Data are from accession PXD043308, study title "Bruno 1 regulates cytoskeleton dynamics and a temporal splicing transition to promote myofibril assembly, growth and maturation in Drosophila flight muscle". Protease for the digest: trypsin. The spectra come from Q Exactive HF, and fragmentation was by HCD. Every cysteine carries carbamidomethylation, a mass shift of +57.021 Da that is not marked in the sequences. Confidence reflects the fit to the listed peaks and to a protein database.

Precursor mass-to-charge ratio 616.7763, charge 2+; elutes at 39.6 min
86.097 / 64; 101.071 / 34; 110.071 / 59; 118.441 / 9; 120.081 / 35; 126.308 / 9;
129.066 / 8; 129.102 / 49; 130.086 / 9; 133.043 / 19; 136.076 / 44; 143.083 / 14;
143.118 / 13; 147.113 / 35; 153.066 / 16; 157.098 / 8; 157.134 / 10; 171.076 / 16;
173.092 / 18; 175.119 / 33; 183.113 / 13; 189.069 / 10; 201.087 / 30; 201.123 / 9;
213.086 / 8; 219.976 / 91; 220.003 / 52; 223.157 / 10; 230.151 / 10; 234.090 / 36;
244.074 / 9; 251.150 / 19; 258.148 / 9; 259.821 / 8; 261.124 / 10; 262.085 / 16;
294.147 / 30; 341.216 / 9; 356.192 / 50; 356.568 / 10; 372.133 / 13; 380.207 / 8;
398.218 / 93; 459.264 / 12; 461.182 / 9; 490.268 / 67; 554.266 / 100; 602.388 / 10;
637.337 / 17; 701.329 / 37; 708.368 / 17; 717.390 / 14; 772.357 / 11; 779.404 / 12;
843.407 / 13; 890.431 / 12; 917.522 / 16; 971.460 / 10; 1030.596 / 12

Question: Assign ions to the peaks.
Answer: 101.071 [imm Q], 120.081 [imm F], 129.102 [y1-18], 130.086 [y1-17], 133.043 [a1], 136.076 [imm Y], 147.113 [y1], 230.151 [y2-64], 234.090 [a2], 244.074 [b2-18], 262.085 [b2], 294.147 [y2], 372.133 [b3-18], 461.182 [b4], 490.268 [y4-64], 554.266 [y4], 637.337 [y5-64], 701.329 [y5], 708.368 [y6-64], 772.357 [y6], 779.404 [y7-64], 843.407 [y7], 971.460 [y8]

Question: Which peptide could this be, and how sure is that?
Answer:
1. CTQAAFPYM[+15.9949]K [99%]

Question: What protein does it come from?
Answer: Peroxisomal multifunctional enzyme type 2 (Mfe2, Q9VXJ0), residues 133 to 142.